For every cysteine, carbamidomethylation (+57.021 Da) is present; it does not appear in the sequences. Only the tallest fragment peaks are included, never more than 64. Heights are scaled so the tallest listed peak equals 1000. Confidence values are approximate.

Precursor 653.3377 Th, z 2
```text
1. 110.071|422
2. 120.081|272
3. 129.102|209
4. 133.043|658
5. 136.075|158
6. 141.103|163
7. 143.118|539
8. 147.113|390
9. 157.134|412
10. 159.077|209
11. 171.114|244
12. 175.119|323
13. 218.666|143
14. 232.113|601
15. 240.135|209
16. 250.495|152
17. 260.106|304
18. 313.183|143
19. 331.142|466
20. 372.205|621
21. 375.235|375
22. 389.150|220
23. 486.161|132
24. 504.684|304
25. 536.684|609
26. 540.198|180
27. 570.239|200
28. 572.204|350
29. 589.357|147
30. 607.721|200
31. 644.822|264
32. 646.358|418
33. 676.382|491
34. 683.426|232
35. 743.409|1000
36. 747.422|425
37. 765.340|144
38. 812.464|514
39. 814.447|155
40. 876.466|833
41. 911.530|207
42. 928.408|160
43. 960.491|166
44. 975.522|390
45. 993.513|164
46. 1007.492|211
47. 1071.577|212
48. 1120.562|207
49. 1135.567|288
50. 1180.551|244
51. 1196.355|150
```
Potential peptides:
1. AVCVEAGM[+15.9949]IALR | 99%
Elemental formula: C54H96N16O17S2
Monoisotopic mass: 1304.6581 Da
Precursor mass error: +2.1 ppm
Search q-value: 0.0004
Source protein: 26S proteasome regulatory subunit 6A (PSMC3, P17980)
Taxon: Homo sapiens
Observed mass: 1304.661 Da
Residues the ladder does not order: A1-V2, G7-L11
Annotated peaks: 133.043 is imm. C(cam), 143.118 is a2, 171.114 is b2, 175.119 is y1, 331.142 is b3, 389.150 is internal-CVE, 644.822 is p-NH3²⁺, 676.382 is y6, 683.426 is y7-CH4SO, 747.422 is y7, 812.464 is y8-CH4SO, 876.466 is y8, 911.530 is y9-CH4SO, 975.522 is y9, 1135.567 is y10

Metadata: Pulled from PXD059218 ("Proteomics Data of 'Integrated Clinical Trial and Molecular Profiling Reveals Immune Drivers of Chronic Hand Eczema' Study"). Species: Homo sapiens. Experimental condition: material: skin. Protease for the digest: trypsin. Measured on Orbitrap Exploris 480 (HCD).